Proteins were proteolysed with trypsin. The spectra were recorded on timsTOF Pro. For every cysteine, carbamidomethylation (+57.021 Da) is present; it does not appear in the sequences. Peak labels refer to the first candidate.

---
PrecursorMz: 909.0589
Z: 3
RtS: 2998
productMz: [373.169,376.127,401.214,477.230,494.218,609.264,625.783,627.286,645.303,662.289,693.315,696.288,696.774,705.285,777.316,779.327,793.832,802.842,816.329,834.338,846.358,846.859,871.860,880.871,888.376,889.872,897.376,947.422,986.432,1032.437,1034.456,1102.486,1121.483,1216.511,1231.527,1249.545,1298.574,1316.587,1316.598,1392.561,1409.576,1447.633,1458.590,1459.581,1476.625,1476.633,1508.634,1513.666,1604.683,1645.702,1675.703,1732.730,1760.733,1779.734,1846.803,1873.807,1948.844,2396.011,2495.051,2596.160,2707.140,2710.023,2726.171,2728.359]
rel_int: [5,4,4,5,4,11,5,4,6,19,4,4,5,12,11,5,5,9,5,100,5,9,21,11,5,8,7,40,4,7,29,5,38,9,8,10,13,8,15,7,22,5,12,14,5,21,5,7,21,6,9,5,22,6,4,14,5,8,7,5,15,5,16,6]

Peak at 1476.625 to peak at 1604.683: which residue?
It works out to 128.058, which fits glutamine (Q) (residue mass 128.059).

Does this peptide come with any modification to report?
Modifications to report: none.

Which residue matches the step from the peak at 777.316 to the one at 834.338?
Taking the difference yields 57.022, in agreement with glycine (G), residue mass 57.021.

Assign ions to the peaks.
401.214 = y3 +EPR, 662.289 = y5 +TC, 777.316 = y6 +D, 834.338 = y7 +G, 947.422 = y8 +L, 1034.456 = y9 +S, 1121.483 = y10 +S, 1249.545 = y11 +Q, 1409.576 = y12 +C, 705.285 = y12^2, 1508.634 = y13 +V, 2396.011 = y20, 2495.051 = y21 +V, 1298.574 = y22^2 +T, 477.230 = b4, 1102.486 = b9, 609.264 = b10^2 +D, 1316.598 = b11 +V, 1476.625 = b12 +C, 1604.683 = b13 +Q, 802.842 = b13^2, 846.358 = b14^2 +S, 889.872 = b15^2 +S, 1948.844 = b17 +LG, 1032.437 = b18^2 +D, 816.329 = y7-H2O, 1231.527 = y11-H2O, 1392.561 = y12-NH3, 696.288 = y12-H2O^2, 696.774 = y12-NH3^2, 1458.590 = b12-H2O, 1459.581 = b12-NH3, 793.832 = b13-H2O^2, 1760.733 = b15-H2O, 880.871 = b15-H2O^2, 1873.807 = b16-H2O, 373.169 = internal SLGD, 376.127 = internal CNT, 846.859 = b14^2 M+1

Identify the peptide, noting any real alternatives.
ETVFIHCNTDVCQSSLGDTCEPR [0.99]

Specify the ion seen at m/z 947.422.
m/z 947.422: y8, the last 8 residues (LGDTCEPR), charge 1+.

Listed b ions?
b4, b9, b10, b11, b12, b13, b14, b15, b17 and b18.

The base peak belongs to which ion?
You are looking at y7 at m/z 834.338, which corresponds to the last 7 residues (GDTCEPR), charge 1+.

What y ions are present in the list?
y3, y5, y6, y7, y8, y9, y10, y11, y12, y13, y20, y21 and y22.